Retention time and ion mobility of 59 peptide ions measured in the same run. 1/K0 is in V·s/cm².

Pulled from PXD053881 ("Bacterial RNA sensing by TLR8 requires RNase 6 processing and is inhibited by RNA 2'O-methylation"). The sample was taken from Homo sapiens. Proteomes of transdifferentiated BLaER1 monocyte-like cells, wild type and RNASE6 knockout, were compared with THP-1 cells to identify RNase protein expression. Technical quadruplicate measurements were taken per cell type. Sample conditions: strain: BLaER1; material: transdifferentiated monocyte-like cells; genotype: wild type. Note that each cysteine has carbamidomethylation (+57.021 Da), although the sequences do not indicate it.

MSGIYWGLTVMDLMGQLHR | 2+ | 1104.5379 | 93.2 min | 1.353
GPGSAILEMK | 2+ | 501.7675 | 39.8 min | 0.819
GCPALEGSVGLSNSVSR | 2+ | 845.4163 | 46.8 min | 1.048
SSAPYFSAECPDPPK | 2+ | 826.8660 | 42.3 min | 1.032
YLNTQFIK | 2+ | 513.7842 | 41.6 min | 0.835
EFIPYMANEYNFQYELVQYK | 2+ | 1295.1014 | 86.6 min | 1.326
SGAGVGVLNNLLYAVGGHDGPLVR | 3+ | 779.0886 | 87.0 min | 1.022
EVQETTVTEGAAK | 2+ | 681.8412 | 12.4 min | 0.940
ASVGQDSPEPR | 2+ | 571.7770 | 8.2 min | 0.870
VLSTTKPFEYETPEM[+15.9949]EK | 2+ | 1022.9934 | 39.7 min | 1.147
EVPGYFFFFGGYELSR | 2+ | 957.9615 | 91.8 min | 1.131
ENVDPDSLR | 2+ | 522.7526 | 20.3 min | 0.849
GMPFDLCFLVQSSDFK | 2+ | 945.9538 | 90.6 min | 1.138
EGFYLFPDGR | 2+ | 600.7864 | 71.4 min | 0.896
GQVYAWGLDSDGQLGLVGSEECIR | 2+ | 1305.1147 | 82.2 min | 1.310
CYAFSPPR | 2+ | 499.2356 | 31.2 min | 0.826
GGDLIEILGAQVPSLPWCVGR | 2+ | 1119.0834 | 94.0 min | 1.216
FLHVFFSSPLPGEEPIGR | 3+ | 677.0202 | 79.2 min | 0.839
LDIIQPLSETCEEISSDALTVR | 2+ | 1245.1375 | 86.8 min | 1.329
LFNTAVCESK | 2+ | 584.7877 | 27.1 min | 0.875
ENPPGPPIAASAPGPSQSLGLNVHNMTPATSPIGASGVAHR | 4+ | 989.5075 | 69.9 min | 1.137
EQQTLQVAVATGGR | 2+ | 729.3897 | 34.2 min | 0.966
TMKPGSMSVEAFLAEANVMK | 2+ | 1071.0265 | 82.5 min | 1.224
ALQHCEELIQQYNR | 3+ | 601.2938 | 34.3 min | 0.862
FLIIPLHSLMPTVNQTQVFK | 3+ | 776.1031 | 86.8 min | 0.913
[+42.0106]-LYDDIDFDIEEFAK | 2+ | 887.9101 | 91.1 min | 1.097
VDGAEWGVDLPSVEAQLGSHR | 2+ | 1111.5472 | 76.6 min | 1.201
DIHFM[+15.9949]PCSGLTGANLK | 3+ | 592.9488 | 56.7 min | 0.821
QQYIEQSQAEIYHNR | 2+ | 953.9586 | 29.7 min | 1.130
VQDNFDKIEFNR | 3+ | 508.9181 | 41.9 min | 0.788
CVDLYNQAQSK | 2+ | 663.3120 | 21.6 min | 0.942
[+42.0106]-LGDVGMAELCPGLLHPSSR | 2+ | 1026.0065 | 76.9 min | 1.227
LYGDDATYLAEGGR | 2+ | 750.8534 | 46.4 min | 1.004
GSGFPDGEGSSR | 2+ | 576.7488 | 12.3 min | 0.845
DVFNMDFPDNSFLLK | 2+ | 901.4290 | 89.7 min | 1.111
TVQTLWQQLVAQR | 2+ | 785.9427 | 81.5 min | 1.032
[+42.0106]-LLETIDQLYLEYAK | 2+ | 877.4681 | 94.1 min | 1.109
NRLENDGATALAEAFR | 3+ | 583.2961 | 60.5 min | 0.885
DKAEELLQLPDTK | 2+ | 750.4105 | 55.3 min | 1.012
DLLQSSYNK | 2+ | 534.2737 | 28.6 min | 0.859
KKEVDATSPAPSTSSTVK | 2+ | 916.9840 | 7.7 min | 1.080
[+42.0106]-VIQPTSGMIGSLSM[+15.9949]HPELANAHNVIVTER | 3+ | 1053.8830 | 72.9 min | 1.312
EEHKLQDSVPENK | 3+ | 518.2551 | 9.7 min | 0.828
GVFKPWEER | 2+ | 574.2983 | 32.9 min | 0.898
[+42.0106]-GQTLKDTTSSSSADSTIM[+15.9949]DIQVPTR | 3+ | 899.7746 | 66.3 min | 1.005
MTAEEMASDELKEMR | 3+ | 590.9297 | 63.8 min | 0.867
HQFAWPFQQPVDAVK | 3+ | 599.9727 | 69.5 min | 0.847
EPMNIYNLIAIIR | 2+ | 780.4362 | 92.2 min | 1.035
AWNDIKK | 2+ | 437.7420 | 9.3 min | 0.770
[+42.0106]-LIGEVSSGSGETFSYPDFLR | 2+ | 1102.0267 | 88.6 min | 1.213
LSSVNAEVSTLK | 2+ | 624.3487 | 35.7 min | 0.917
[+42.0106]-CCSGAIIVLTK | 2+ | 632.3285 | 63.4 min | 0.923
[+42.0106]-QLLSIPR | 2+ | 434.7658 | 46.9 min | 0.843
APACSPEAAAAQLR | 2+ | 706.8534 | 33.4 min | 0.960
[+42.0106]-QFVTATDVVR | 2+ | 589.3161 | 59.3 min | 0.906
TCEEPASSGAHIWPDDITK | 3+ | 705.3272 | 49.0 min | 0.874
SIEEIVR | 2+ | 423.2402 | 27.1 min | 0.768
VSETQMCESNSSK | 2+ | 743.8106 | 8.0 min | 0.968
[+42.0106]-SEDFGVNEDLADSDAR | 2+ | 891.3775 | 57.0 min | 1.080